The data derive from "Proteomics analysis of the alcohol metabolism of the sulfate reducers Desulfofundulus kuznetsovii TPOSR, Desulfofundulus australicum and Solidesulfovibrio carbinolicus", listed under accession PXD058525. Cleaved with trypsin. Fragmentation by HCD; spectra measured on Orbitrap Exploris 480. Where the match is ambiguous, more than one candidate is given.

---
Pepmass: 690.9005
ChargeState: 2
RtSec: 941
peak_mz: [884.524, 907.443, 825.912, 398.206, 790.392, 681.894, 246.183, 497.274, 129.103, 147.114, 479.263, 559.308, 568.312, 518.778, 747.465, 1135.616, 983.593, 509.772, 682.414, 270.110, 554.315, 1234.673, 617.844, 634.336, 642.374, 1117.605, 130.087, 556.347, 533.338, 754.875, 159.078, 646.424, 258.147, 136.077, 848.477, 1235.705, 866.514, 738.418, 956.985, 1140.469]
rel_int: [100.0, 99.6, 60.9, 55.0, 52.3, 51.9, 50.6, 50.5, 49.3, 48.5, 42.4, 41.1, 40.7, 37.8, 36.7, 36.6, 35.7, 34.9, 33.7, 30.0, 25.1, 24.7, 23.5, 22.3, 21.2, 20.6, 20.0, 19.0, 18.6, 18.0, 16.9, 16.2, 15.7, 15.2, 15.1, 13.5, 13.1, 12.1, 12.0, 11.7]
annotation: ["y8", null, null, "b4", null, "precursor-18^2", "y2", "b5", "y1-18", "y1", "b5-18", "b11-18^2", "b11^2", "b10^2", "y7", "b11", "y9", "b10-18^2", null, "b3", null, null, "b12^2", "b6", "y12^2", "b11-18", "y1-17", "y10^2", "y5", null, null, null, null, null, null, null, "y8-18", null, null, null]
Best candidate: PGDKVHTLSTVVK 0.99
Modifications: none
Calculated monoisotopic mass: 1379.7773 Da
Matched intensity: 67%
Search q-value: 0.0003
Termini: one end was not made by the enzyme
Order taken from the database: G2-D3, T7-L8, S9-T10